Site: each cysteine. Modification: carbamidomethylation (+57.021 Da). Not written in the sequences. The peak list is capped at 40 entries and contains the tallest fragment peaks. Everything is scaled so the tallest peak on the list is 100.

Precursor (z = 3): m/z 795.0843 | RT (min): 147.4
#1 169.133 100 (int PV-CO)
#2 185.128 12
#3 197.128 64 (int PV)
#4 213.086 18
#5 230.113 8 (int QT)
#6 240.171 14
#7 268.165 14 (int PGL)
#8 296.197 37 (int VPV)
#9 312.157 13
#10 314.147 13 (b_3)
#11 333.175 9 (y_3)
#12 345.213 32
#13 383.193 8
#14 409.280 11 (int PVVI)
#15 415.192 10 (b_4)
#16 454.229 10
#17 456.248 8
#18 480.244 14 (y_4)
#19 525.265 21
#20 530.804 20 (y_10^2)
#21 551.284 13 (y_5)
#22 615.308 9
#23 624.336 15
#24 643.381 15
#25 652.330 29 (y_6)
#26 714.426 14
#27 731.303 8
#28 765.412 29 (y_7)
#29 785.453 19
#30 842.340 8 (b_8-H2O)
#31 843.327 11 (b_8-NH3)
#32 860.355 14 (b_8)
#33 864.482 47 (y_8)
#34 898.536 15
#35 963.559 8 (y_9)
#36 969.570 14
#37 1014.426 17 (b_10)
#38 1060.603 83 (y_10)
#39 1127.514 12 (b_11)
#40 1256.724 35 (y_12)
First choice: NAQTQGMEPGLPVPVVITAFADK (very high, 99%)
Molecular formula: C106H171N27O33S
Monoisotopic mass: 2382.2253 Da
Error: +2.4 ppm
Share of listed intensity explained: 71%
Bonds covered: 13 of 22
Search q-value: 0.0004
Protein match: Large ribosomal subunit protein uL11 (rplK, Q1LI16)
Protein positions: 43-65
Peptide ends: one end was not made by the enzyme
Residues whose order the peaks leave open: N1-Q3, Q5-E8, P9-G10, P12-V13, A21-K23

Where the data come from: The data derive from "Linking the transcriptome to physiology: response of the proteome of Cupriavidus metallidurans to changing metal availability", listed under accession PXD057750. Sample: Cupriavidus metallidurans CH34. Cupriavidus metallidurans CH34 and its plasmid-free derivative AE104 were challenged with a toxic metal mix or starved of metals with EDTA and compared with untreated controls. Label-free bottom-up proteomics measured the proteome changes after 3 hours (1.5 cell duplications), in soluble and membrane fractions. Digestion of the proteins employed trypsin. Instrument: Orbitrap Exploris 480; fragmentation: HCD.